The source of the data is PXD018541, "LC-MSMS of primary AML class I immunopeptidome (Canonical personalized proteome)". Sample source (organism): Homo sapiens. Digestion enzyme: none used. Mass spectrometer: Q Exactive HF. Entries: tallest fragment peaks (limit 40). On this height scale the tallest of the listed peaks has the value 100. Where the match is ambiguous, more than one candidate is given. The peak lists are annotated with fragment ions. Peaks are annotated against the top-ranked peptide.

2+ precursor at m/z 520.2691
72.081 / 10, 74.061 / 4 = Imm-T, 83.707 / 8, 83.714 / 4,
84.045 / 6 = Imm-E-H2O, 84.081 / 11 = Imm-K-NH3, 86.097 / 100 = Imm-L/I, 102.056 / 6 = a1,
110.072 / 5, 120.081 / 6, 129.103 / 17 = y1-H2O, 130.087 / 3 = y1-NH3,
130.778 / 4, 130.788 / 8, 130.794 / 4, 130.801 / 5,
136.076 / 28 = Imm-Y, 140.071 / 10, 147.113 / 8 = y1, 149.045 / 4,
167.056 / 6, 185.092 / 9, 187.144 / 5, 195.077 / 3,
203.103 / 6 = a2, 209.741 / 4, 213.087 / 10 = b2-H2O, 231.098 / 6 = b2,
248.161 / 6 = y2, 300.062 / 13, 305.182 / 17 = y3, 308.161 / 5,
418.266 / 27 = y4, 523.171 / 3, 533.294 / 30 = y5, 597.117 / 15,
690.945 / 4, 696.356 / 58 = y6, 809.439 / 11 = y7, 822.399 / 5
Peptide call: ETIYDLGTK
Match confidence: 99%
Runners-up: none
Modifications: none | Chemical formula: C46H74N10O17 | Precursor error: +0.3 ppm | Explained intensity: 71% | Cleavages seen: 7 of 8 | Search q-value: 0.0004 | Source protein: RuvB-like 2 (RUVBL2, Q9Y230) | Neutral mass: 1038.524 Da | Order taken from the database: E1-T2